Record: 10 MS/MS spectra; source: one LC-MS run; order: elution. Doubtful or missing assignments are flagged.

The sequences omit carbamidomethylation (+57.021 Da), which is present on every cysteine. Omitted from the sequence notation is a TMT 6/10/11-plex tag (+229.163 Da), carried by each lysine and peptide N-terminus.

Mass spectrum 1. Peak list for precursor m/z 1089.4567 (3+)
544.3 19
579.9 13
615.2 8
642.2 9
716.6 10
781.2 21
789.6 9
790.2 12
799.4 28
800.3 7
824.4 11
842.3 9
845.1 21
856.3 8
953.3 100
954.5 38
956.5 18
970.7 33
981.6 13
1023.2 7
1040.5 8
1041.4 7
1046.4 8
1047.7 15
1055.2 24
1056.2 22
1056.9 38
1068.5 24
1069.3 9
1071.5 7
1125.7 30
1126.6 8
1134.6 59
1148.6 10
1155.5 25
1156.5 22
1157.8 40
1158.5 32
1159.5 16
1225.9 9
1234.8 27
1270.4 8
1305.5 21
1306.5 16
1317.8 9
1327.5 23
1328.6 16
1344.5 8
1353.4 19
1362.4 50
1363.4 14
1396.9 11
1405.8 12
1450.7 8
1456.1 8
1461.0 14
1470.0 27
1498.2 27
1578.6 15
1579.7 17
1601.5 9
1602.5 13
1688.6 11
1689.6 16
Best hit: HCDSINSDFGSESGGCGDS(+27.99)SPGPSASQGPR
Estimated confidence: about even
Runners-up: HCDSINSDFGSESGGCGDSS(+27.99)PGPSASQGPR, less likely
Fragment annotation (best match): y5+ at 544.3, b8++ at 579.9, y6+ at 615.2, b3+ at 642.2, y8+ at 799.4, y8+ isotope at 800.3, b5-H2O+ at 824.4, b5+ at 842.3, y18++ at 845.1, y9+ at 856.3, y10+ or y20++ at 953.3, b6+ at 956.5, b16++ at 970.7, y21++ at 981.6, y11+ at 1040.5, y22++ at 1055.2, b20-H2O++ at 1148.6, y12+ at 1155.5, y12+ isotope at 1156.5, b20++ at 1157.8, b22-NH3++ or b22-H2O++ at 1225.9, b22++ at 1234.8, y13+ at 1270.4, b9+ at 1305.5, b9+ isotope at 1306.5, y14+ at 1327.5, y14+ isotope at 1328.6, b10-H2O+ at 1344.5, b26++ at 1405.8, y29++ at 1450.7, b27-NH3++ or b27-H2O++ at 1461.0, b27++ at 1470.0, b28++ at 1498.2, b12+ at 1578.6, b12+ isotope at 1579.7, y17+ at 1601.5, y18+ at 1688.6

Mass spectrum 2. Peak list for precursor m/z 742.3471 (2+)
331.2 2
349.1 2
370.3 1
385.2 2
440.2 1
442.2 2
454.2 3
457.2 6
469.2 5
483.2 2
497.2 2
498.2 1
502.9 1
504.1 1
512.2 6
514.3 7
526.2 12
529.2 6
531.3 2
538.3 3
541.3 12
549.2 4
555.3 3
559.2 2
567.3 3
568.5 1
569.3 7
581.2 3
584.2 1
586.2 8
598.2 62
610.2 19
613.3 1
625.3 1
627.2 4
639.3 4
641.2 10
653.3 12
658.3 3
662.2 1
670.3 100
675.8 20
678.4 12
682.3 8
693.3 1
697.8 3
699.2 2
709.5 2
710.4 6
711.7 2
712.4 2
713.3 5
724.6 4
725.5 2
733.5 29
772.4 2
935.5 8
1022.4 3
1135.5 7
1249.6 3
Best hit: NDQANYSLNTD
Estimated confidence: highly likely
Fragment annotation: y3+ at 349.1, b2-NH3+ at 442.2, y5+ at 549.2, b3-H2O+ at 569.3, b4-NH3+ at 641.2, b4+ at 658.3, precursor-H2O++ at 733.5, b5+ at 772.4, b6+ at 935.5, b7+ at 1022.4, b8+ at 1135.5, b9+ at 1249.6

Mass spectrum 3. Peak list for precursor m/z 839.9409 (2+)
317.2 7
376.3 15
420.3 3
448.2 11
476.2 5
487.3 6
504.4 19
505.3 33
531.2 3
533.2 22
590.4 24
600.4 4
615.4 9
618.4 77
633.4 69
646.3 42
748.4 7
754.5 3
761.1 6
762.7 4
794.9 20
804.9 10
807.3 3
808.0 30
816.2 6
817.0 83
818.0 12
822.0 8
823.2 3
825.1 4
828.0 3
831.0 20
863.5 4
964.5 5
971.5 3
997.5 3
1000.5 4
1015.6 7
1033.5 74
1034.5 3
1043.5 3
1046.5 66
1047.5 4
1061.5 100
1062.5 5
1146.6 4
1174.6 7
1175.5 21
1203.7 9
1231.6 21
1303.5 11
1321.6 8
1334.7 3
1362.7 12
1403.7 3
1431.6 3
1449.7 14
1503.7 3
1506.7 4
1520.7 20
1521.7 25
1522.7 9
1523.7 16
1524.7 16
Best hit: SMGLPTS(+27.99)DEQK
Estimated confidence: highly likely
Fragment annotation: b1+ at 317.2, y1+ at 376.3, a2+ at 420.3, b2+ at 448.2, y2+ at 504.4, b3+ at 505.3, y7++ at 531.2, a4+ at 590.4, b4-H2O+ at 600.4, y3-H2O+ at 615.4, b4+ at 618.4, y3+ at 633.4, y4+ at 748.4, precursor-H2O++ at 831.0, y5+ at 863.5, y6+ at 964.5, y7-H2O+ at 1043.5, b8+ at 1046.5, b8+ isotope at 1047.5, y7+ at 1061.5, y7+ isotope at 1062.5, y8+ at 1174.6, b9+ at 1175.5, y9+ at 1231.6, b10+ at 1303.5, y10+ at 1362.7

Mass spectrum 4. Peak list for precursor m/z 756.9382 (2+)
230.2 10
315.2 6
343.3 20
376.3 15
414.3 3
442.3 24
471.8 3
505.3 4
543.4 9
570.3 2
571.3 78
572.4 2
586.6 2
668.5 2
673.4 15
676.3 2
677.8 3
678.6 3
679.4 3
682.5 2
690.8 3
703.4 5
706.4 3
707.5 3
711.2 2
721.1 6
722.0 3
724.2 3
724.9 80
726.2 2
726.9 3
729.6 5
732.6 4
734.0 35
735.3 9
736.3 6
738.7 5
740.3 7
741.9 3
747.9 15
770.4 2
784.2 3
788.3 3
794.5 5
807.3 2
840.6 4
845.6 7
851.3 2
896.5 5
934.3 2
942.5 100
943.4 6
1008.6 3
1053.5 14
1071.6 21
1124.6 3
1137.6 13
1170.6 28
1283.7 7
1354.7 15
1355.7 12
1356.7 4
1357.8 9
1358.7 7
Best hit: LVEPGS(+27.99)PAEK
Estimated confidence: highly likely
Fragment annotation: a1+ at 315.2, b1+ at 343.3, y1+ at 376.3, b2+ at 442.3, y7++ at 471.8, y2+ at 505.3, a3+ at 543.4, b3+ at 571.3, b3+ isotope at 572.4, b4+ at 668.5, y4+ at 673.4, precursor-H2O++ at 747.9, y5-H2O+ at 770.4, y5+ at 788.3, b6+ at 840.6, y6+ at 845.6, y7+ at 942.5, y7+ isotope at 943.4, b8+ at 1008.6, y8-H2O+ at 1053.5, y8+ at 1071.6, b9+ at 1137.6, y9+ at 1170.6

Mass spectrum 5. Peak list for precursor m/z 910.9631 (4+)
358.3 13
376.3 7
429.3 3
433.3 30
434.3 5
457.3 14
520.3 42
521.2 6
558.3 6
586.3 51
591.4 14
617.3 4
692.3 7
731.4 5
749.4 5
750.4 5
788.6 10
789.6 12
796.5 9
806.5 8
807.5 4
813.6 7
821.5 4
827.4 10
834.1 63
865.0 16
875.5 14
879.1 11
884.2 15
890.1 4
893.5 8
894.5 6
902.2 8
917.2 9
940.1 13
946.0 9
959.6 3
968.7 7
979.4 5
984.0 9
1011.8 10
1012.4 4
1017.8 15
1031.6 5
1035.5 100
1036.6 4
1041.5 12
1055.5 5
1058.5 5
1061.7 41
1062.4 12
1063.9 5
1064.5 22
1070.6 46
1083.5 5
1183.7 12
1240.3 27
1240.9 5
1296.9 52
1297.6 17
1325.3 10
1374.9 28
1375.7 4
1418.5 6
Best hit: AGDSEQTLQNHQQPN(+0.98)GGEPFLIGVSGGTASGK
Estimated confidence: highly likely
Fragment annotation: b2+ at 358.3, y1+ at 376.3, y2+ at 433.3, y2+ isotope at 434.3, y3+ at 520.3, y3+ isotope at 521.2, y4+ at 591.4, y5+ at 692.3, y6-H2O+ at 731.4, y6+ at 749.4, y7-H2O+ at 788.6, y7+ at 806.5, y7+ isotope at 807.5, b13++ at 834.1, y8-H2O+ at 875.5, y8+ at 893.5, b16-H2O++ at 959.6, b16++ at 968.7, b18++ at 1061.7, b20++ at 1183.7, b21++ at 1240.3, b22++ at 1296.9, b23++ at 1325.3, b24++ at 1374.9, b25++ at 1418.5

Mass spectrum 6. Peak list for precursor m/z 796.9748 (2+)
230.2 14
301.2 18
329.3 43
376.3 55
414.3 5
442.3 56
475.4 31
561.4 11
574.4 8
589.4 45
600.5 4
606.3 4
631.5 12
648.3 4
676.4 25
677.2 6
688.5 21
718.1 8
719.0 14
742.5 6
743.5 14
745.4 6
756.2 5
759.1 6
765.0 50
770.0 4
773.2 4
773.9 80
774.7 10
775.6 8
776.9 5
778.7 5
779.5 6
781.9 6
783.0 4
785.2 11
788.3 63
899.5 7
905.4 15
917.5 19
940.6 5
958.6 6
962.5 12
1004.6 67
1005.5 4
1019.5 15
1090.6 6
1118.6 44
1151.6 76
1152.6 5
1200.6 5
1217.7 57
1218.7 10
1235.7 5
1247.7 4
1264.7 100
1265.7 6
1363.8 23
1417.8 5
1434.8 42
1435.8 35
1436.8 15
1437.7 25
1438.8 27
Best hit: VLFSS(+27.99)NGGVVK
Estimated confidence: highly likely
Fragment annotation: a1+ at 301.2, b1+ at 329.3, y1+ at 376.3, a2+ at 414.3, b2+ at 442.3, y2+ at 475.4, a3+ at 561.4, y3+ at 574.4, b3+ at 589.4, y4+ at 631.5, a4+ at 648.3, b4+ at 676.4, b4+ isotope at 677.2, y5+ at 688.5, precursor-H2O++ at 788.3, y7-H2O+ at 899.5, b6+ at 905.4, y7+ at 917.5, b7+ at 962.5, y8+ at 1004.6, y8+ isotope at 1005.5, b8+ at 1019.5, a9+ at 1090.6, b9+ at 1118.6, y9+ at 1151.6, y9+ isotope at 1152.6, b10-NH3+ at 1200.6, b10+ at 1217.7, b10+ isotope at 1218.7, y10-NH3+ at 1247.7, y10+ at 1264.7, y10+ isotope at 1265.7

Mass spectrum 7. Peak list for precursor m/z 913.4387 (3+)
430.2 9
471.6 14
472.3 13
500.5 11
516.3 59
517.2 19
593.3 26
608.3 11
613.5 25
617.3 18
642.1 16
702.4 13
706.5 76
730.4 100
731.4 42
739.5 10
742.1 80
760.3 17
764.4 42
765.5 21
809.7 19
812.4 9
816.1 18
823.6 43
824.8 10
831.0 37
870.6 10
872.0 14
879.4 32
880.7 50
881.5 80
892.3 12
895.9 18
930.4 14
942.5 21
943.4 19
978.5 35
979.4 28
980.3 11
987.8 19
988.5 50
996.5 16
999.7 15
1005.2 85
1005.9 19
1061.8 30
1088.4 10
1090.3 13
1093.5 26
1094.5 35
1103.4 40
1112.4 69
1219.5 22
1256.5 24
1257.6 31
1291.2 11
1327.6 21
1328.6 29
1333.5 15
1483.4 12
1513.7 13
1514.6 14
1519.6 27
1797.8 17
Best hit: VTYHPDGPEGQ(+0.98)AYDVDFTPPFR
Estimated confidence: highly likely
Fragment annotation: b2+ at 430.2, b6++ at 471.6, b7++ at 500.5, y4+ at 516.3, y4+ isotope at 517.2, b3+ at 593.3, b9++ at 613.5, y5+ at 617.3, b10++ at 642.1, a4+ at 702.4, b11++ at 706.5, b4+ at 730.4, b4+ isotope at 731.4, b12++ at 742.1, y6+ at 764.4, y6+ isotope at 765.5, b13++ at 823.6, y15++ at 870.6, b14-H2O++ at 872.0, y7+ at 879.4, b14++ at 880.7, b15++ at 930.4, b6+ at 942.5, y8+ at 978.5, y8+ isotope at 979.4, b16++ at 987.8, y18++ at 1005.2, b17++ at 1061.8, y9+ at 1093.5, b18++ at 1112.4, y10+ at 1256.5, y11+ at 1327.6, y13+ at 1513.7, y13+ isotope at 1514.6

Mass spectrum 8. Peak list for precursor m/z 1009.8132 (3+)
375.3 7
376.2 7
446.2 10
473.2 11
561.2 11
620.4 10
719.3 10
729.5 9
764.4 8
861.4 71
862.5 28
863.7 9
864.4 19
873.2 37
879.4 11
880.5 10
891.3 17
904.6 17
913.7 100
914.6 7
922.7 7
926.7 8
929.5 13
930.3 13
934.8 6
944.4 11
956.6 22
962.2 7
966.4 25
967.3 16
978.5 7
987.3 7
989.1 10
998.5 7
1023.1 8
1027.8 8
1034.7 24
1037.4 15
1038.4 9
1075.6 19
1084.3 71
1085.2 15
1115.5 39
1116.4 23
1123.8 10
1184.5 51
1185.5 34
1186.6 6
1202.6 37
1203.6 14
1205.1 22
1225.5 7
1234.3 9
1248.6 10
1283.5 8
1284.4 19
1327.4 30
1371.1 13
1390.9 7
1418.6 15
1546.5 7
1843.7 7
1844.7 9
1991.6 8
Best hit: S(+27.99)VEDLQWSPTENTVFASCSADASIR
Estimated confidence: more likely than not
Fragment annotation: y3+ at 375.3, y4+ at 446.2, y5+ at 561.2, y7+ at 719.3, b13++ at 873.2, y8+ at 879.4, y17++ at 913.7, b14++ at 922.7, b6+ at 929.5, y9+ at 966.4, y9+ isotope at 967.3, y10+ at 1037.4, y10+ isotope at 1038.4, b7+ at 1115.5, b7+ isotope at 1116.4, y11+ at 1184.5, y11+ isotope at 1185.5, b8+ at 1202.6, b8+ isotope at 1203.6, b20++ at 1234.3, b22++ at 1327.4, b23++ at 1371.1, b24-H2O++ or b24-NH3++ at 1418.6, b14+ at 1843.7, b14+ isotope at 1844.7

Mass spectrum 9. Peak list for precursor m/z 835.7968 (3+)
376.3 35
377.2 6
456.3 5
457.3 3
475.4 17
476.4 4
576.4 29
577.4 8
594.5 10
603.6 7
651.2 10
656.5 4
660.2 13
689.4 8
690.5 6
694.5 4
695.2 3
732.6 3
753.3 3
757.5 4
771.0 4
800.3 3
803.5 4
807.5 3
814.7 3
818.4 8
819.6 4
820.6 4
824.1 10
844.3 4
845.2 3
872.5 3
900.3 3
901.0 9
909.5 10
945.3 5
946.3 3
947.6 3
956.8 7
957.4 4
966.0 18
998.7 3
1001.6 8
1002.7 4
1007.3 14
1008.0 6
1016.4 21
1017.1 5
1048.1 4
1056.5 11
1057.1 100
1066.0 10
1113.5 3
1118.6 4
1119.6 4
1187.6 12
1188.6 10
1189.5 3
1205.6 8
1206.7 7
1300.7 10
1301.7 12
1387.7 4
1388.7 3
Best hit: LISLTDEN(+0.98)ALSGNEELTVK
Estimated confidence: highly likely
Fragment annotation: y1+ at 376.3, y1+ isotope at 377.2, b2+ at 456.3, y2+ at 475.4, y2+ isotope at 476.4, y3+ at 576.4, y3+ isotope at 577.4, b9++ or y9-H2O++ at 594.5, b10++ or y10-H2O++ at 651.2, b4+ at 656.5, y10++ at 660.2, y4+ at 689.4, b11++ at 694.5, b5+ at 757.5, b13-H2O++ at 771.0, y5+ at 818.4, b6+ at 872.5, b15++ at 909.5, y6+ at 947.6, b7+ at 1001.6, b7+ isotope at 1002.7, b17++ or y17-H2O++ at 1016.4, b18-H2O++ at 1056.5, b18++ at 1066.0, y8+ at 1118.6, b9+ at 1187.6, b9+ isotope at 1188.6, y9+ at 1205.6, y9+ isotope at 1206.7, b10+ at 1300.7, y10-NH3+ at 1301.7, b11+ at 1387.7, b11+ isotope at 1388.7

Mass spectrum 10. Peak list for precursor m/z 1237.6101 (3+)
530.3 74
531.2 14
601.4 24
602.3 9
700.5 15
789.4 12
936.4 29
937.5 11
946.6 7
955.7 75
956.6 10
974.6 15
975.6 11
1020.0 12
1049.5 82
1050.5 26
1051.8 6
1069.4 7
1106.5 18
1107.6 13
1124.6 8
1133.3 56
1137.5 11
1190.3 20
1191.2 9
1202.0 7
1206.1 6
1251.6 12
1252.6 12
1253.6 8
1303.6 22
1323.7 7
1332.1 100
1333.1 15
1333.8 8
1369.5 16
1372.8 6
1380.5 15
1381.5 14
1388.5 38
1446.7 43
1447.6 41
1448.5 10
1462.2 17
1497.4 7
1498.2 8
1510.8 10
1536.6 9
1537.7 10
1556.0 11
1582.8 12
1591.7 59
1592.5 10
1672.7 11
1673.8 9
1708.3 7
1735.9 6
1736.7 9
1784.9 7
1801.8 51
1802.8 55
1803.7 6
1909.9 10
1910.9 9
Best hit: N(+0.98)SSAQAFLGPENPEEPYLDGINYNCVAPGK
Estimated confidence: more likely than not
Runners-up: NSSAQ(+0.98)AFLGPENPEEPYLDGINYNCVAPGK, less likely
Fragment annotation (best match): y3+ at 530.3, y3+ isotope at 531.2, y4+ at 601.4, y4+ isotope at 602.3, y5+ at 700.5, b6+ at 789.4, b7+ at 936.4, b7+ isotope at 937.5, y15-H2O++ at 946.6, y15++ at 955.7, y7+ at 974.6, y7+ isotope at 975.6, y16++ at 1020.0, b8+ at 1049.5, b8+ isotope at 1050.5, b9+ at 1106.5, b9+ isotope at 1107.6, y18++ at 1133.3, y8+ at 1137.5, y19++ at 1190.3, y9+ at 1251.6, y9+ isotope at 1252.6, y22++ at 1332.1, b23++ at 1369.5, y23++ at 1388.5, b12+ at 1446.7, b12+ isotope at 1447.6, y12+ at 1536.6, y12+ isotope at 1537.7, b26++ at 1556.0, b27++ at 1591.7, b14+ at 1672.7, b14+ isotope at 1673.8, b15-NH3+ at 1784.9, b15+ at 1801.8, b15+ isotope at 1802.8, y15+ at 1909.9, y15+ isotope at 1910.9

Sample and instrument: The sample is from Homo sapiens. Experimental condition: run type: fraction series; strain: Jurkat; material: cells; health: T-cell acute lymphoblastic leukemia cell line; time: 4 hours; tmt channels: vehicle (DMSO) x3, ALV1 1 µM, ALV2 1 µM; fraction: 2. The sample was digested using trypsin. How were the spectra acquired? On Orbitrap Fusion Lumos, using CID. Expect fragment mass errors of up to 0.5 m/z.